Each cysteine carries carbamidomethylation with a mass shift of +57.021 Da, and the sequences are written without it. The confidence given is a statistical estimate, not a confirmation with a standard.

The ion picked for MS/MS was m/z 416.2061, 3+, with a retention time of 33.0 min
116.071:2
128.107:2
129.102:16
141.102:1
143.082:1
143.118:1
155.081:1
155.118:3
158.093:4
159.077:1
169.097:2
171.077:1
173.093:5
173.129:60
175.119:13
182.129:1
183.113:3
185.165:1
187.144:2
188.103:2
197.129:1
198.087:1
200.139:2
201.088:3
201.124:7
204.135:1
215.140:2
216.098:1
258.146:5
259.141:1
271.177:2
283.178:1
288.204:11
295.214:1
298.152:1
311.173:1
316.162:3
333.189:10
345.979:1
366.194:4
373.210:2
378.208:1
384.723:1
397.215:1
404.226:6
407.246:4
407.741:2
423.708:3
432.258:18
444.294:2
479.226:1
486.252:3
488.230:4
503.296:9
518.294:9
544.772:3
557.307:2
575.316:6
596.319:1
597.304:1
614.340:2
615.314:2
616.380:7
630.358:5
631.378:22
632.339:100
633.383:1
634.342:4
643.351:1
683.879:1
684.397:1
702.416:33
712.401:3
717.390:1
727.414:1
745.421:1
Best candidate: GTLEDAEEARR
Probability: 90%
Other contenders: -
Theoretical neutral mass: 1245.5949 Da
Matched intensity: 8%
Backbone bonds with an ion: 5 of 10
Protein: Antitoxin HigA1 (higA1, P9WJA7)
Organism: Mycobacterium tuberculosis
What each peak is: 158.093 is y(1)-NH3, 159.077 is b(2), 175.119 is y(1), 366.194 is y(6)++, 423.708 is y(7)++, 479.226 is y(8)-H2O++, 488.230 is y(8)++, 544.772 is y(9)++

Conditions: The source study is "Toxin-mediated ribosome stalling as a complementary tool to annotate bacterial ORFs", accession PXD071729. The sample under study is from Mycobacterium tuberculosis H37Rv. For digestion, trypsin was used. The mass spectrometer used for acquisition was Orbitrap Eclipse.